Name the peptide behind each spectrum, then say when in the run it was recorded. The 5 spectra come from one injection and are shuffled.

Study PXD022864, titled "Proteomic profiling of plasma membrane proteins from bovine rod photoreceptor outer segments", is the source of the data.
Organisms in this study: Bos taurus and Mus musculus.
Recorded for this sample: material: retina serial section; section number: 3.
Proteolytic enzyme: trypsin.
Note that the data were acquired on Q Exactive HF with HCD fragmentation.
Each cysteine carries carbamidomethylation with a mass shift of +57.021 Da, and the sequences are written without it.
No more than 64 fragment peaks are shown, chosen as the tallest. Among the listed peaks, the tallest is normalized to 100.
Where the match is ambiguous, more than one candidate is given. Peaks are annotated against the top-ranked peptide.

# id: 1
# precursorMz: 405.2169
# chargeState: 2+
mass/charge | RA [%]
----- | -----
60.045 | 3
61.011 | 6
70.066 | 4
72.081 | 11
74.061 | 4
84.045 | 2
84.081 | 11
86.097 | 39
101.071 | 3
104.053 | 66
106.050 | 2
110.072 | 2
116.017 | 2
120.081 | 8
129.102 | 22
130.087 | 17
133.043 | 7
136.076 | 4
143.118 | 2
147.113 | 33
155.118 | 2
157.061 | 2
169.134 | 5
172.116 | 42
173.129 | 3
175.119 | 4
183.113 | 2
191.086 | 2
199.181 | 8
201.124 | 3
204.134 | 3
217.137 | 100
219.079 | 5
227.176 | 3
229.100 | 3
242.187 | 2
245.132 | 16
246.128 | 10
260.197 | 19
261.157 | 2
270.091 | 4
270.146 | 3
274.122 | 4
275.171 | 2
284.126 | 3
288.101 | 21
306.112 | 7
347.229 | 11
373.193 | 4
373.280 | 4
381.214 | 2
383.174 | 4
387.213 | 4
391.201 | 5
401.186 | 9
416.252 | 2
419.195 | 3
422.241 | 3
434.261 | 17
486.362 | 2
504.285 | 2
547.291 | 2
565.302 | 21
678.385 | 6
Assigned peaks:
mz,ion
147.113,y1 +K
260.197,y2 +I
347.229,y3 +S
434.261,y4 +S
565.302,y5 +M
678.385,y6 +L
245.132,b2 +ML
129.102,y1-18
130.087,y1-17
242.187,y2-18
416.252,y4-18
547.291,y5-18
217.137,a2
173.129,internal SI-28
183.113,internal SI-18
191.086,internal MS-28
201.124,internal SI
219.079,internal MS
288.101,internal MSS-18
306.112,internal MSS
419.195,internal LMSS
60.045,S immonium
84.081,K-17 immonium
86.097,L/I immonium
104.053,M immonium
Shortlist: {"MLMSSIK": "very strong"}
RT (min): 44.5

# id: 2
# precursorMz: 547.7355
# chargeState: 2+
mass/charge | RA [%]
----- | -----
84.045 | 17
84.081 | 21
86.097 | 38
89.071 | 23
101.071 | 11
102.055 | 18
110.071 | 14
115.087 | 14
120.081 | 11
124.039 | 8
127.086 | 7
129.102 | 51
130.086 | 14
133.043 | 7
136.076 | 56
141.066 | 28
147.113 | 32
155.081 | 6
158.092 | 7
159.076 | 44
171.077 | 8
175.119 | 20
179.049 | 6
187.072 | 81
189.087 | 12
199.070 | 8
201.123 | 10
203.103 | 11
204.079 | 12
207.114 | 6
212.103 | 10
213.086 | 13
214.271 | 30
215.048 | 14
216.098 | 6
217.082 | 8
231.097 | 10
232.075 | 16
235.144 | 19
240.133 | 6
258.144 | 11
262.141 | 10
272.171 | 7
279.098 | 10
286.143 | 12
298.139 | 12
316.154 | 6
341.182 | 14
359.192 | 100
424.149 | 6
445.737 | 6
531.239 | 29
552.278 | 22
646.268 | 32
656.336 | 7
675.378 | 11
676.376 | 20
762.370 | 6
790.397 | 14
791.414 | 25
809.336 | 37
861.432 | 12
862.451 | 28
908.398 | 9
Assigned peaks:
mz,ion
147.113,y1 +K
262.141,y2 +D
359.192,y3 +P
531.239,y5 +GD
646.268,y6 +D
809.336,y7 +Y
908.398,y8 +V
187.072,b2 +GE
286.143,b3 +V
129.102,y1-18
130.086,y1-17
341.182,y3-18
159.076,a2
258.144,a3
213.086,internal DP
279.098,internal YD
84.045,E-18 immonium
84.081,K-17 immonium
102.055,E immonium
136.076,Y immonium
Shortlist: {"GEVYDGDPDK": "very strong"}
RT (min): 25.5

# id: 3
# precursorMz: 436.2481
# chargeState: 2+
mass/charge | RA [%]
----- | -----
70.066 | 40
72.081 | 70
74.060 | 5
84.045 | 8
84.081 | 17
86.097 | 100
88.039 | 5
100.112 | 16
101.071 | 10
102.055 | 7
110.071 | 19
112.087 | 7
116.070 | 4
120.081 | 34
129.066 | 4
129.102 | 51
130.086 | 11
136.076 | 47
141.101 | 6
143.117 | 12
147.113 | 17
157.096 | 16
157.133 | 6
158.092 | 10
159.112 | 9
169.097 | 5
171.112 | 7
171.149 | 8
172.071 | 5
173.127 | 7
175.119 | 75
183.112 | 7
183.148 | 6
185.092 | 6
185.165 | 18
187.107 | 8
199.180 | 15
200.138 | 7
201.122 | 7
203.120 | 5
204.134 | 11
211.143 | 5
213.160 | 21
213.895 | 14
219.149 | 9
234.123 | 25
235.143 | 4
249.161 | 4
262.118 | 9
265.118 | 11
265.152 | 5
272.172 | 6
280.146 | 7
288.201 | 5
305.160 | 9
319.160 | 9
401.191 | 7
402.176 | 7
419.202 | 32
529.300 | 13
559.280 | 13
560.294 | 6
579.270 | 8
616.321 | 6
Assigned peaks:
mz,ion
147.113,y1 +K
204.134,y2 +G
319.160,y3 +D
529.300,y5 +PI
265.152,y5^2+
616.321,y6 +S
157.096,b2 +GV
130.086,y1-17
187.107,y2-17
129.102,a2
70.066,P immonium
72.081,V immonium
84.081,K-17 immonium
86.097,L/I immonium
88.039,D immonium
Shortlist: {"GVVSPIDGK": "very strong"}
RT (min): 37.4

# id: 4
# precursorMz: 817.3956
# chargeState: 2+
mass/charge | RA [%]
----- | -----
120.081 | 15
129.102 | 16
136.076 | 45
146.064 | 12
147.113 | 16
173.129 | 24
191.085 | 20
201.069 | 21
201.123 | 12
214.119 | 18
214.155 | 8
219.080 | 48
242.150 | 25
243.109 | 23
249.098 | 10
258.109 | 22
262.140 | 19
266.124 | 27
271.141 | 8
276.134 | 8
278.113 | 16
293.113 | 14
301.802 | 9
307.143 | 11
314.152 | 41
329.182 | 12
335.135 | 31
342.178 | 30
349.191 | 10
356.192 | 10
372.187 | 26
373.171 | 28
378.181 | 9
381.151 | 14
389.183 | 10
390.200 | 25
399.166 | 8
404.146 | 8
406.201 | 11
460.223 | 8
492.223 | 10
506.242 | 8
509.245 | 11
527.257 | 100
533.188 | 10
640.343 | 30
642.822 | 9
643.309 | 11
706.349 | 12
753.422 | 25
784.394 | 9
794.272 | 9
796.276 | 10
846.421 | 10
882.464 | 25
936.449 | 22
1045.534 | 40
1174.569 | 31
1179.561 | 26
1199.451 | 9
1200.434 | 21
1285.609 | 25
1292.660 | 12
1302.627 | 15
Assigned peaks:
mz,ion
147.113,y1 +K
262.140,y2 +D
390.200,y3 +Q
527.257,y4 +H
640.343,y5 +I
753.422,y6 +L
882.464,y7 +E
1045.534,y8 +Y
1174.569,y9 +E
1302.627,y10 +Q
219.080,b2 +MS
460.223,b4 +IQ
129.102,y1-18
372.187,y3-18
373.171,y3-17
509.245,y4-18
1285.609,y10-17
642.822,y10-18^2+
643.309,y10-17^2+
201.069,b2-18
314.152,b3-18
191.085,a2
173.129,internal SI-28
201.123,internal SI
214.155,internal IQ-28
242.150,internal IQ
258.109,internal QE
266.124,internal HQ
293.113,internal EY
329.182,internal SIQ
381.151,internal HQD
406.201,internal YEL
136.076,Y immonium
Shortlist: {"MSIQEYELIHQDK": "very strong"}
RT (min): 55.3

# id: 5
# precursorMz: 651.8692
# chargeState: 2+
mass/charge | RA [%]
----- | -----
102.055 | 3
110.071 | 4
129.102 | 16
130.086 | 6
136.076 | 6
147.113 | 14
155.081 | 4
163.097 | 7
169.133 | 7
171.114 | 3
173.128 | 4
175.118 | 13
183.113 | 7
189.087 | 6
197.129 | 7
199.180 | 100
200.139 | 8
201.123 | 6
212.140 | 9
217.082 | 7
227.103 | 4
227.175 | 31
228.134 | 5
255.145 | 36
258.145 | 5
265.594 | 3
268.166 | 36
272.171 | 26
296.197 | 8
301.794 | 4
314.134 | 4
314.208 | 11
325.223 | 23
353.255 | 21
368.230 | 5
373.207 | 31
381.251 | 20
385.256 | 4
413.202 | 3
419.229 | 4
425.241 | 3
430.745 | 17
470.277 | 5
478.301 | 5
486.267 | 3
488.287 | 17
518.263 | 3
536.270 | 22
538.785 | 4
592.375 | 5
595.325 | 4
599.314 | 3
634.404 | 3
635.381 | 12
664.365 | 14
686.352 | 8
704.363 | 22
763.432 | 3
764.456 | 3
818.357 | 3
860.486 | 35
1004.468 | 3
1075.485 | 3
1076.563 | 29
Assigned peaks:
mz,ion
147.113,y1 +K
373.207,y3 +PE
536.270,y4 +Y
664.365,y5 +K
763.432,y6 +V
860.486,y7 +P
430.745,y7^2+
1076.563,y9 +SE
538.785,y9^2+
595.325,y10^2+ +I
227.175,b2 +II
314.208,b3 +S
129.102,y1-18
130.086,y1-17
258.145,y2-18
518.263,y4-18
486.267,y8-18^2+
296.197,b3-18
425.241,b4-18
199.180,a2
169.133,internal PV-28
173.128,internal IS-28
183.113,internal IS-18
189.087,internal SE-28
197.129,internal PV
201.123,internal IS
217.082,internal SE
227.103,internal EP
314.134,internal SEP
325.223,internal PVK
413.202,internal SEPV
488.287,internal PVKY
102.055,E immonium
136.076,Y immonium
Shortlist: {"IISEPVKYPEK": "very strong"}
RT (min): 41.1